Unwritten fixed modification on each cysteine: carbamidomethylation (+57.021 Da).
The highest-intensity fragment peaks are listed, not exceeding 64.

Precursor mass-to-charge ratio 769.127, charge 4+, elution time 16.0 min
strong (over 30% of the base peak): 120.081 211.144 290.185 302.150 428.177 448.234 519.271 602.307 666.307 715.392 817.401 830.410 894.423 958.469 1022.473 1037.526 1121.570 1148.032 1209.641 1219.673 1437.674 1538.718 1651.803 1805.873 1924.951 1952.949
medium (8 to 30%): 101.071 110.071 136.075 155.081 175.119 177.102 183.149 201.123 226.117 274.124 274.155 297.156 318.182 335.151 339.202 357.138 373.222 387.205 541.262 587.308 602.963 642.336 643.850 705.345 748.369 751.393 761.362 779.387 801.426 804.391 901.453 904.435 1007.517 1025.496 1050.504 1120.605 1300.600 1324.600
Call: LPQAFDFCHLAHLTPGFVGADLM[Oxidation]ALCR
How sure: very high, 99%
Formula: C138H209N37O37S3
Theoretical neutral mass: 3072.4772 Da
Precursor neutral mass: 3072.479 Da
Peak assignments:
* 175.12 = y1
* 335.15 = y2
* 448.23 = y3
* 519.27 = y4
* 666.31 = y5
* 779.39 = y6
* 894.42 = y7
* 1022.47 = y9
* 211.14 = b2
* 339.20 = b3
* 1300.60 = b11
* 1437.67 = b12
* 1651.80 = b14
* 1805.87 = b16
* 1952.95 = b17
* 602.31 = y5-CH4SO
* 715.39 = y6-CH4SO
* 901.45 = y8-CH4SO
* 817.40 = b14-H2O++
* 183.15 = a2
* 1924.95 = a17
* 155.08 = internal PG
* 226.12 = internal PQ
* 274.12 = internal LC
* 297.16 = internal PQA
* 302.15 = internal PGF
* 101.07 = immonium Q
* 110.07 = immonium H
* 120.08 = immonium F

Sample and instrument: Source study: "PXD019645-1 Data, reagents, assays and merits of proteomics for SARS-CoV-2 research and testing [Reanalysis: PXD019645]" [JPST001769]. Enzymatic digestion was performed using trypsin. The spectra were recorded on Orbitrap Fusion Lumos.